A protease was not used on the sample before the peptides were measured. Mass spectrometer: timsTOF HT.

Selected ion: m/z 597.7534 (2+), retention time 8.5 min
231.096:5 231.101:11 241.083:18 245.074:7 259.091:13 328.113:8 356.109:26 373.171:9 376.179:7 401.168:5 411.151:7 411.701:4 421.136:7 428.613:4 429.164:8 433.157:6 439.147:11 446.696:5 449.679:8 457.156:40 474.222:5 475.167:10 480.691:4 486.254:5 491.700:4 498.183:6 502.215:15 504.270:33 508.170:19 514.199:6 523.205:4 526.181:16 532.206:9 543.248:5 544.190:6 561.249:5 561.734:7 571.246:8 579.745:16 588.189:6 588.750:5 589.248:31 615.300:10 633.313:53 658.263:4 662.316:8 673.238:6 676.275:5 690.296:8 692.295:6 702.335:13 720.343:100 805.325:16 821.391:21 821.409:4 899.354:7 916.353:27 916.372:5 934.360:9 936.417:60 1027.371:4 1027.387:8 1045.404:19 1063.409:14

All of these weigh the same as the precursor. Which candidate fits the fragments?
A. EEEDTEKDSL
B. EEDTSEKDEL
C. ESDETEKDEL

Option B.

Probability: 99%
What each peak is: 376.18 [y3], 504.27 [y4], 633.31 [y5], 720.34 [y6], 821.39 [y7], 936.42 [y8], 259.09 [b2], 475.17 [b4], 934.36 [b8], 1063.41 [b9], 532.21 [b9++], 486.25 [y4-H2O], 615.30 [y5-H2O], 702.34 [y6-H2O], 241.08 [b2-H2O], 356.11 [b3-H2O], 457.16 [b4-H2O], 544.19 [b5-H2O], 673.24 [b6-H2O], 401.17 [b7-H2O++], 916.35 [b8-H2O], 1045.40 [b9-H2O], 523.21 [b9-H2O++], 231.10 [a2], 588.75 [precursor-H2O++], 589.25 [precursor-NH3++], 373.17 [internal EKD], 433.16 [internal EDTS], 502.22 [internal EKDE]